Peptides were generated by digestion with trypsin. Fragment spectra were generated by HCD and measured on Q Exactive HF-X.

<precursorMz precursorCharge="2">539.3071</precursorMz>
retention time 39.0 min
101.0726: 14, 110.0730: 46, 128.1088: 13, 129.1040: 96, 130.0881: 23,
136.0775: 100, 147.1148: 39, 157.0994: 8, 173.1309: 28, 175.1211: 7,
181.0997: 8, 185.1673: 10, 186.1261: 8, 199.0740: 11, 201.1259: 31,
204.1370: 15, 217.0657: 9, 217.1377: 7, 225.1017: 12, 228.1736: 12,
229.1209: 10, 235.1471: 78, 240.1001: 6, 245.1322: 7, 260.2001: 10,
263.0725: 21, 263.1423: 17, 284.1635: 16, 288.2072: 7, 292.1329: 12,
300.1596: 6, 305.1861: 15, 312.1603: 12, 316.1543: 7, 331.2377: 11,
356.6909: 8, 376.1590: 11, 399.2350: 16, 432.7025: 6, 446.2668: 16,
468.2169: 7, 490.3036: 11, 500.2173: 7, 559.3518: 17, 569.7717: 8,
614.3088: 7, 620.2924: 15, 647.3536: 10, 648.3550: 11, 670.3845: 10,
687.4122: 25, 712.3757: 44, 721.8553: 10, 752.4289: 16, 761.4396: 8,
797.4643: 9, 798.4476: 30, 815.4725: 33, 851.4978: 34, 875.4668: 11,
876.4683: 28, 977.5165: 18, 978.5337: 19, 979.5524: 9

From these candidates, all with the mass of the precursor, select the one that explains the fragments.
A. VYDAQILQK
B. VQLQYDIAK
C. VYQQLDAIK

Selected: C, VYQQLDAIK.

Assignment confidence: secure
Fragment assignments:
imm Q 101.07
y1-18 129.10
y1-17 130.09
imm Y 136.08
y1 147.11
a2 235.15
b2-18 245.13
y2 260.20
b2 263.14
LDA internal 300.16
y3 331.24
y7-18^2 399.24
y4 446.27
y5 559.35
y6-17 670.38
y6 687.41
y7-18 797.46
y7-17 798.45
y7 815.47
y8 978.53